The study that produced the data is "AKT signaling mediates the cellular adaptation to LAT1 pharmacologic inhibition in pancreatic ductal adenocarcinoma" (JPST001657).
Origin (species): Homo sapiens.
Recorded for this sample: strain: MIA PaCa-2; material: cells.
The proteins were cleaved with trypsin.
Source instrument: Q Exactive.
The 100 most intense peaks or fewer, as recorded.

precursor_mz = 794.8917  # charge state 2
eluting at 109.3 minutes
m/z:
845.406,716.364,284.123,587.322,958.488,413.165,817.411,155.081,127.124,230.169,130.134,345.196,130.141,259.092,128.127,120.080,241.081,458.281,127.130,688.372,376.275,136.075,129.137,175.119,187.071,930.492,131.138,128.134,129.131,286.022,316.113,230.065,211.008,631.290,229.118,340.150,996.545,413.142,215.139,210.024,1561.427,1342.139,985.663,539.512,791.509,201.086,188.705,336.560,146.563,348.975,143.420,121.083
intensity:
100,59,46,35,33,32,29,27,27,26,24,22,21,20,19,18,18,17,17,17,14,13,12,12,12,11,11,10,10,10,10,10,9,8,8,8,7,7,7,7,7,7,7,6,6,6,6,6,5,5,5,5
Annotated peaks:
mz,ion
631.290,y(6)
345.196,b(1)
458.281,b(2)
587.322,b(3)
716.364,b(4)
845.406,b(5)
958.488,b(6)
688.372,a(4)
817.411,a(5)
930.492,a(6)
284.123,internal PGE
316.113,internal GEE
413.165,internal PGEE
230.169,intact tag
127.124,tag reporter
127.130,tag reporter
128.127,tag reporter
128.134,tag reporter
129.131,tag reporter
129.137,tag reporter
130.134,tag reporter
130.141,tag reporter
131.138,tag reporter
Hits:
1. (+229.16)-DLEEELPGEELS (98%)
Theoretical neutral mass: 1587.7719 Da
Bonds covered: 6 of 11
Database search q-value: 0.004
Taxon: Homo sapiens
Order not fixed by the main ion series: P7-S12